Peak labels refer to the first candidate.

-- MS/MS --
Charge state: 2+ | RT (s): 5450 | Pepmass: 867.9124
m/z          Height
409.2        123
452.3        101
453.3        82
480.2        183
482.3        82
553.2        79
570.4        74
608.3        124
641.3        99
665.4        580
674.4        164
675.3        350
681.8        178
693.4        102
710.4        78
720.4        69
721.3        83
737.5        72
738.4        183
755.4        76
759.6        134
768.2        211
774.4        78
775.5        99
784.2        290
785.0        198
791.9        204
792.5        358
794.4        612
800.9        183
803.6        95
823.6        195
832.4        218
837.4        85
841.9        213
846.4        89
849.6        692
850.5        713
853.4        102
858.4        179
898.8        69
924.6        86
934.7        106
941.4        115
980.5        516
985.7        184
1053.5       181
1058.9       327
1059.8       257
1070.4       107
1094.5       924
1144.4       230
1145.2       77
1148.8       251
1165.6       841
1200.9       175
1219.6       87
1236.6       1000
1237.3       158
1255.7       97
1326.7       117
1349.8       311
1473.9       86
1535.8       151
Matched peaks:
409.2: y3 +FSR
480.2: y4 +A
608.3: y5 +Q
665.4: y6 +G
794.4: y7 +E
980.5: y8 +W
1094.5: y9 +N
1165.6: y10 +A
1236.6: y11 +A
1349.8: y12 +I
675.3: y12 2+
1535.8: y14 +GE
832.4: y15 2+ +Q
570.4: b6
641.3: b7 +A
755.4: b8 +N
941.4: b9 +W
1070.4: b10 +E
1255.7: b12 +GQ
1326.7: b13 +A
1219.6: y11-NH3
823.6: y15-H2O 2+
482.3: b5-NH3
553.2: b6-NH3
737.5: b8-H2O
738.4: b8-NH3
1053.5: b10-NH3
Proposed sequence: AQGEIAANWEGQAFSR
How sure: very high
Formula: C75H111N23O25
Backbone bonds with an ion: 12 of 15
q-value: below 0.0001
Order not shown by the fragments: G3-E4, F14-R16

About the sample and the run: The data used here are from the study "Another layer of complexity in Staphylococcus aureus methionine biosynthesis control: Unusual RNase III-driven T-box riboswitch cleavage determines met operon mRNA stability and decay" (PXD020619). In terms of species, the sample is from Staphylococcus aureus subsp. aureus str. Newman. Digestion of the proteins employed trypsin. Fragmentation method: CID. Low-resolution MS/MS; allow 0.5 m/z on fragment masses.